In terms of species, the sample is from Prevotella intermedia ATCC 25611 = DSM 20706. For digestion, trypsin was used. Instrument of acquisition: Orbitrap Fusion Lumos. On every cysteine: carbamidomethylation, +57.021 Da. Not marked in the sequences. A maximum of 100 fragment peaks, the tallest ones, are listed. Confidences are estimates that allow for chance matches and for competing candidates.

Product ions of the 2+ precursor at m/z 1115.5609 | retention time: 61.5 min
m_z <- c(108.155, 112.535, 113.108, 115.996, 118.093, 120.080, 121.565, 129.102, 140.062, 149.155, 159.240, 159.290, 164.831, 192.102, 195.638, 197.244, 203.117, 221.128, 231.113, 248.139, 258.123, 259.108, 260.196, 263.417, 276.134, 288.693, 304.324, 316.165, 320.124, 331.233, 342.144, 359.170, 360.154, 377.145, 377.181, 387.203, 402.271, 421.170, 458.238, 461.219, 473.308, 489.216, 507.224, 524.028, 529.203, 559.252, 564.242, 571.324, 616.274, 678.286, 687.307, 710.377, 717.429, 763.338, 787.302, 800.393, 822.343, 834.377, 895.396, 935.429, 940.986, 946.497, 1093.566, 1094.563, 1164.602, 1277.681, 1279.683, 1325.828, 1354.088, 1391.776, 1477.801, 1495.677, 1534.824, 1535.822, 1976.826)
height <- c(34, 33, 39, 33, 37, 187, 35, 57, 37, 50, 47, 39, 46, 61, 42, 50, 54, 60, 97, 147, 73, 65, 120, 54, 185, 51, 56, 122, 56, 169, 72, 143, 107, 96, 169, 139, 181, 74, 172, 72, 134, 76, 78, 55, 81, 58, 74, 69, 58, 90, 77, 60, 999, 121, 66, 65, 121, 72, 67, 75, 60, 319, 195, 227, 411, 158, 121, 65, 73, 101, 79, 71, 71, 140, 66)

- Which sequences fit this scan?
  QFTFGDGSLIAFGGDPFAAALK
ID confidence: very strong

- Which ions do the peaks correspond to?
  y2 260.196, y3 331.233, y4 402.271, y5 473.308, y7 717.429, y10 946.497, y11 1093.566, y12 1164.602, y13 1277.681, y15 1477.801, y16 1534.824, b2 276.134, b3 377.181, y1-H2O 129.102, b2-H2O 258.123, b2-NH3 259.108, b3-H2O 359.170, b3-NH3 360.154, b4-NH3 507.224, b5-NH3 564.242, b6-H2O 678.286, b8-H2O 822.343, b9-H2O 935.429, b15-H2O 1495.677, a2 248.139, int. PFA 316.165, int. FGD 320.124, int. FGDG 377.145, int. PFAA 387.203, int. TFGD 421.170, int. PFAAA 458.238, int. PFAAAL 571.324, immonium F 120.080, y11 13C 1094.563

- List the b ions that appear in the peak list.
  b2 and b3.

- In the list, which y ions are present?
  y2, y3, y4, y5, y7, y10, y11, y12, y13, y15 and y16.

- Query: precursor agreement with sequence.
  -1.5 ppm, based on a calculated m/z of 1115.5626.

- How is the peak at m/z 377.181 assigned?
  That peak, m/z 377.181, is b3: the first 3 residues (QFT), charge 1+.